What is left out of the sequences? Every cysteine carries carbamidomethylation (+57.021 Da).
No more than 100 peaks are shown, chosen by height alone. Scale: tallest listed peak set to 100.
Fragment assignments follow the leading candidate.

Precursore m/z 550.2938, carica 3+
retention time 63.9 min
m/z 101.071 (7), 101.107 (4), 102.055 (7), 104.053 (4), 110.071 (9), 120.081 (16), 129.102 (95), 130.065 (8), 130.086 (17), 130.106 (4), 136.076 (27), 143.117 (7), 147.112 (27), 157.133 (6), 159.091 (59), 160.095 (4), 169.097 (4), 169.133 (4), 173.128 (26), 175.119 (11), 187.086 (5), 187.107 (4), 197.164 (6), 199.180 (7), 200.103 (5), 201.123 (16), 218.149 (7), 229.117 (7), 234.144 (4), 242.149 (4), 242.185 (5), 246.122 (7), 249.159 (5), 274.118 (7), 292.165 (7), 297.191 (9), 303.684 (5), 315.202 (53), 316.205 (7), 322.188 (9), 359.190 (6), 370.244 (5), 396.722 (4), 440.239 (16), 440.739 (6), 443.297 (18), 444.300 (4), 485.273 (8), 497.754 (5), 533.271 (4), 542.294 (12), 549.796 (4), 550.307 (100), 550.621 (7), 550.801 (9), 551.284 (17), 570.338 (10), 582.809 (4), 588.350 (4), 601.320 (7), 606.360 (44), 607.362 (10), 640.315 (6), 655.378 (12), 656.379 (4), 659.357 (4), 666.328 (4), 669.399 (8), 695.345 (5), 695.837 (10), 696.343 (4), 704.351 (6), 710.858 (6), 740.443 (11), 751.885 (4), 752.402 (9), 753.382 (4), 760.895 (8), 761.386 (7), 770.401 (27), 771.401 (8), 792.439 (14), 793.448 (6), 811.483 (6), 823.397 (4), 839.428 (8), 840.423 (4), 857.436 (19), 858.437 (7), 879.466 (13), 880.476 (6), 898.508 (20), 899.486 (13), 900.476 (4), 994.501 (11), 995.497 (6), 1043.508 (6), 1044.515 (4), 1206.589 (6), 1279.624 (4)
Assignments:
147.112  y1+
218.149  y2+
315.202  y3+
443.297  y4+
606.360  y5+
303.684  y5++
792.439  y6+
396.722  y6++
879.466  y7+
440.239  y7++
994.501  y8+
497.754  y8++
582.809  y10++
1279.624  y11+
640.315  y11++
704.351  y12++
760.895  y13++
242.185  b2+
370.244  b3+
485.273  b4+
542.294  b5+
655.378  b6+
770.401  b7+
857.436  b8+
1043.508  b9+
1206.589  b10+
751.885  b13++
129.102  y1-H2O+
130.086  y1-NH3+
201.123  y2-NH3+
297.191  y3-H2O+
695.345  y12-H2O++
695.837  y12-NH3++
752.402  b7-H2O+
753.382  b7-NH3+
839.428  b8-H2O+
101.107  a1+
169.097  int PA
229.117  int LD
242.149  int LQ
246.122  int SW-CO
274.118  int SW
292.165  int YK
101.071  imm Q
136.076  imm Y
159.091  imm W
130.106  y1-H2O+ isotope
160.095  imm W isotope
316.205  y3+ isotope
440.739  y7++ isotope
444.300  y4+ isotope
607.362  y5+ isotope
656.379  b6+ isotope
696.343  y12-NH3++ isotope
771.401  b7+ isotope
793.448  y6+ isotope
858.437  b8+ isotope
880.476  y7+ isotope
995.497  y8+ isotope
1044.515  b9+ isotope
Leading candidate: KLQDGLDSWYKPAK, probability 0.50; alternatively KLQDGIDSWYKPAK, probability 0.50
These differ only by I and L, which have the same mass.
Observed mass: 1647.860 Da
Likely also present: SLSAAVNAPIR (2+, m/z 549.82): y1+ 175.119, b4+ 359.190, y5+ 570.338, y6+ 669.399, y7+ 740.443, y9+ 898.508

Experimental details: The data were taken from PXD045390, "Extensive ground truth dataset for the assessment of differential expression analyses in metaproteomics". Proteolysis was carried out with trypsin. Acquisition details: instrument Orbitrap Exploris 480, fragmentation HCD.